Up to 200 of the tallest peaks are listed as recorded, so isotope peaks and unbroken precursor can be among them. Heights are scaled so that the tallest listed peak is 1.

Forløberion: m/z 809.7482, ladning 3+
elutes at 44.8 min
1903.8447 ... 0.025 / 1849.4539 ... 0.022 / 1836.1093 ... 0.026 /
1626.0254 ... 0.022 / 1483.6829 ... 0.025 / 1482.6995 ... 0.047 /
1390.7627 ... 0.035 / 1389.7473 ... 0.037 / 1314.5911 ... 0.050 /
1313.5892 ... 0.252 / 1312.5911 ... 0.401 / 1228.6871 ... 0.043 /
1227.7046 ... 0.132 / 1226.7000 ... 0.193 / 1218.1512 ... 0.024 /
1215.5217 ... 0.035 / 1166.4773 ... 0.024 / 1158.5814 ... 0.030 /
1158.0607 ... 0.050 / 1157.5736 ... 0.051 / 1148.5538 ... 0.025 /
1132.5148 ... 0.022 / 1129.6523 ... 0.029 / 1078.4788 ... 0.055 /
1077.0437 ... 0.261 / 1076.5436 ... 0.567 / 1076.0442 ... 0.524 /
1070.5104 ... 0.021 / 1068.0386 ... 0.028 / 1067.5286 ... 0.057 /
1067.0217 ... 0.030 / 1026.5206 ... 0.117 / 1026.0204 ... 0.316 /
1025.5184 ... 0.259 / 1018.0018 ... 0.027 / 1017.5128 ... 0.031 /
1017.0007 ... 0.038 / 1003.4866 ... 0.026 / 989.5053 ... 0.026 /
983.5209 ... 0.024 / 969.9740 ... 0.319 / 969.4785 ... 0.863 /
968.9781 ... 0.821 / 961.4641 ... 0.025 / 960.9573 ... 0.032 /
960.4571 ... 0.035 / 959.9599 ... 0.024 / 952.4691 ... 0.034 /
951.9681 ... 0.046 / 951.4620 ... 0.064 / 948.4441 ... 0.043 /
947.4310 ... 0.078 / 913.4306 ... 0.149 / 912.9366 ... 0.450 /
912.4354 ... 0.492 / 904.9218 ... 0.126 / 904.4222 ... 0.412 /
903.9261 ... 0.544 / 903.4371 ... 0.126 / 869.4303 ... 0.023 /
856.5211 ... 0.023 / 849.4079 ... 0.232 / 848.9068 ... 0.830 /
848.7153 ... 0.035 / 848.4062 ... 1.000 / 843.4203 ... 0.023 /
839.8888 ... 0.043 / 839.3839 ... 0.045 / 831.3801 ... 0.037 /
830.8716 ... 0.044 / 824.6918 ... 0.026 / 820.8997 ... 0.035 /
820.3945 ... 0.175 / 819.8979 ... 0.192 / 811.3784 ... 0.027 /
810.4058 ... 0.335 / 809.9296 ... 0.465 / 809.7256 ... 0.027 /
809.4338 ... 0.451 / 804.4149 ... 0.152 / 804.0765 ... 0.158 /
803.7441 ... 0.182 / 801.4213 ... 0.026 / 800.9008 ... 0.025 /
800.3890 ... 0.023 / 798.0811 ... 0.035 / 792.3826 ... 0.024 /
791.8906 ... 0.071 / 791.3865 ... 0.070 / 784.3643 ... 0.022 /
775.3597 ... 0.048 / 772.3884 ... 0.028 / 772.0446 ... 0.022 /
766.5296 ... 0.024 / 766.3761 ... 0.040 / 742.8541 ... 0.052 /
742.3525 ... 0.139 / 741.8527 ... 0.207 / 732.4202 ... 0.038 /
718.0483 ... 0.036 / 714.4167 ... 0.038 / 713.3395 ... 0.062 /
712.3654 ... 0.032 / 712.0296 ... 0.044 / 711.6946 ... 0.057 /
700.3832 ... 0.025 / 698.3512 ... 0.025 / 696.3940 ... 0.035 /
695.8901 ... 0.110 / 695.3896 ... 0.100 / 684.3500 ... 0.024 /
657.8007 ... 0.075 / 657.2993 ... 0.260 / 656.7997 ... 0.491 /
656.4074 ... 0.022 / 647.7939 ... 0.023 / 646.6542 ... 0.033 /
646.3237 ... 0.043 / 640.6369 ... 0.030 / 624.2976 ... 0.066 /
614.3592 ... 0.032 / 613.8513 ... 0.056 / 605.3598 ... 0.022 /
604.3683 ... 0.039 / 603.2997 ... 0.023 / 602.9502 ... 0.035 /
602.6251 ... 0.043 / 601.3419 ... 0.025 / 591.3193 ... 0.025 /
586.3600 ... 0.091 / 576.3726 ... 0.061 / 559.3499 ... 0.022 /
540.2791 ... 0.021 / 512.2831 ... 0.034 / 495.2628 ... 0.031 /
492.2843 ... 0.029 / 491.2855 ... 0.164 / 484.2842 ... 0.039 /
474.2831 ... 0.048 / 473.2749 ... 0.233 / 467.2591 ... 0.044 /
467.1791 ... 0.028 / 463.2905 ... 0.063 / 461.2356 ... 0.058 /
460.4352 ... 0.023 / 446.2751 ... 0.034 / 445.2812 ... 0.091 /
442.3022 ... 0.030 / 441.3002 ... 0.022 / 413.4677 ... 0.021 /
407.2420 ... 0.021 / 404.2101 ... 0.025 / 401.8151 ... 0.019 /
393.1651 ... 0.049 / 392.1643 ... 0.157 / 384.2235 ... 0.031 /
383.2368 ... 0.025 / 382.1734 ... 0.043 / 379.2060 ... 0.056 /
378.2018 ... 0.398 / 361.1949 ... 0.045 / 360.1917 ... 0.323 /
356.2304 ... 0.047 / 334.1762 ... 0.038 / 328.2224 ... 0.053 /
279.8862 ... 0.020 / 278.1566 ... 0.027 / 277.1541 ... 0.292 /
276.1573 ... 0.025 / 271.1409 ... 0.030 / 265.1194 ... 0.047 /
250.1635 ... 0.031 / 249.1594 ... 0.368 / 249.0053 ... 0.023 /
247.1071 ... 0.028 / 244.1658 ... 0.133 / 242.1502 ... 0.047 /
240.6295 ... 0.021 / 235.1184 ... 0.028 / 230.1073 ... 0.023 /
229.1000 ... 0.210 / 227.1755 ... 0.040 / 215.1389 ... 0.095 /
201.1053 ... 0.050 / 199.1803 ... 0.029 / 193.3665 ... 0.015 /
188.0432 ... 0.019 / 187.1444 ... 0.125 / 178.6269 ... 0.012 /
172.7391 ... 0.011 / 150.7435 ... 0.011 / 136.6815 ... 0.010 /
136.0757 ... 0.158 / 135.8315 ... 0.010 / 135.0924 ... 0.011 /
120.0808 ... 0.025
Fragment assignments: y15++ (848.41) | y17++ 13C (969.48) | y15++ 13C (848.91) | y17++ (968.98) | y19++ 13C (1076.54) | y16-NH3++ (903.93) | y19++ (1076.04) | y16++ (912.44) | y10++ (656.80) | y16++ 13C (912.94) | y16-NH3++ 13C (904.42) | y10+ (1312.59) | b3+ (378.20) | a2+ (249.16) | b3-H2O+ (360.19) | y17++ 13C2 (969.97) | y18++ 13C (1026.02) | b2+ (277.15) | y19++ 13C2 (1077.04) | y10++ 13C (657.30) | y18++ (1025.52) | y10+ 13C (1313.59) | b4-H2O+ (473.27) | y15++ 13C2 (849.41) | y12++ (741.85) | y14++ (819.90) | prec-H2O+++ (803.74) | y14++ 13C (820.39) | b4+ (491.29) | prec-H2O+++ 13C (804.08) | Imm-Y (136.08) | prec-H2O+++ 13C2 (804.41) | y16++ 13C2 (913.43) | y12++ 13C (742.35) | y16-NH3++ 13C2 (904.92) | y16-H2O++ (903.44) | int. TI-CO (187.14) | y18++ 13C2 (1026.52) | int. TI (215.14) | b5-H2O+ (586.36) | y7+ (947.43) | y10++ 13C2 (657.80) | y13++ 13C (791.89) | y13++ (791.39) | y5+ (624.30) | a4+ (463.29) | y11++ (713.34) | a5+ (576.37) | y4+ (461.24) | b19-H2O++ (1067.53) | b3+ 13C (379.21) | y8+ (1078.48) | int. TIL (328.22) | y12++ 13C2 (742.85) | y20++ (1157.57) | y10+ 13C2 (1314.59) | int. YT (265.12) | y12+ (1482.70) | int. LQ (242.15) | b3-H2O+ 13C (361.19) | int. IL (227.18) | b5+ (604.37) | y18-NH3++ (1017.00) | b6+ (732.42) | b6-H2O+ (714.42) | y17-NH3++ (960.46) | y14++ 13C2 (820.90) | y17-NH3++ 13C (960.96) | a2+ 13C (250.16) | int. GGVG (271.14) | int. IL-CO (199.18) | b4+ 13C (492.28) | int. YT-H2O (247.11) | int. PH (235.12) | b19-H2O++ 13C (1068.04) | b2+ 13C (278.16) | y14-NH3++ (811.38) | y3+ (404.21) | y17-NH3++ 13C2 (961.46) | y2+ (276.16) | y10-H2O++ (647.79)
Best candidate: LYTILQGGVGIPHMHWYGQEK
Reliability: very strong
Runners-up: none in contention
Modifications: none | Formula: C113H167N29O29S | Monoisotopic mass: 2426.2205 Da | Intensity explained: 73% | Precursor neutral mass: 2426.223 Da

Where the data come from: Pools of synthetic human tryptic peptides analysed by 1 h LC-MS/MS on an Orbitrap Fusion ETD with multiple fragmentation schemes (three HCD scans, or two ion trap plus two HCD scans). Sample details: run type: standard. Fragment ions were generated by HCD. Source: synthetic peptides.